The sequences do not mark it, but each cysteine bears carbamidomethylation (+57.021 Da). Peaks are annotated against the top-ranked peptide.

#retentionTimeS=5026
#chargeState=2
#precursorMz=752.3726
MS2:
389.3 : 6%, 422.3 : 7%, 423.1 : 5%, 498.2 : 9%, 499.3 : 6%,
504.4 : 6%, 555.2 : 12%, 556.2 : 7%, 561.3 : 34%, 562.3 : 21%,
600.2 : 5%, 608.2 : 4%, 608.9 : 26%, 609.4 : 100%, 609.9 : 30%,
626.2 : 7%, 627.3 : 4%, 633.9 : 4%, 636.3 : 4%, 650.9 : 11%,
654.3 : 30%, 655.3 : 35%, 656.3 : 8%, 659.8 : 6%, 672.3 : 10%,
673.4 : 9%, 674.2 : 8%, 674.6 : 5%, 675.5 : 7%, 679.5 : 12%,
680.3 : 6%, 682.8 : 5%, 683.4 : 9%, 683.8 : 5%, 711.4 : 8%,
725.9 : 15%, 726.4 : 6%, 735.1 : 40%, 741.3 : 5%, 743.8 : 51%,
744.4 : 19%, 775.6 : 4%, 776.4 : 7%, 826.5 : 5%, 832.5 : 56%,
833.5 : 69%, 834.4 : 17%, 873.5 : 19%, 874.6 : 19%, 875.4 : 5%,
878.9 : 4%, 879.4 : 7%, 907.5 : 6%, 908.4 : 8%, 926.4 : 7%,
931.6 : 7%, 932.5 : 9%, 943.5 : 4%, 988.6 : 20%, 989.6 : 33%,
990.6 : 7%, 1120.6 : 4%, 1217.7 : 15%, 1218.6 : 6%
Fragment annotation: {"389.3": "y3", "504.4": "y4", "561.3": "y5", "775.6": "y7", "832.5": "y8", "931.6": "y9", "988.6": "y10", "608.9": "y12²⁺", "672.3": "b7", "943.5": "b10", "498.2": "b5-H2O", "555.2": "b6-H2O", "654.3": "b7-H2O", "711.4": "b8-H2O"}
Top hit: EGTPMGVGTIGDLTR
Confidence: confident
Calculated mass: 1502.7399 Da
Mass error: -6.1 ppm
Explained intensity: 24%
Bonds covered: 8 of 14
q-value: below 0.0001
Taxon: Prymnesium parvum
Observed mass: 1502.731 Da
Residues whose order the peaks leave open: E1-T3, P4-M5, T9-I10, L13-R15

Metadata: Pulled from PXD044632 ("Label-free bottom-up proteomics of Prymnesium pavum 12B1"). Derived from Prymnesium parvum. Sample conditions: strain: 12B1; material: lyophilized cell pellet; extract: tryptic peptides (urea/SDS lysate). The digesting enzyme was trypsin. For these measurements the instrument was Orbitrap Fusion and fragmentation was done by CID. MS2 resolution: low (0.5 m/z tolerance).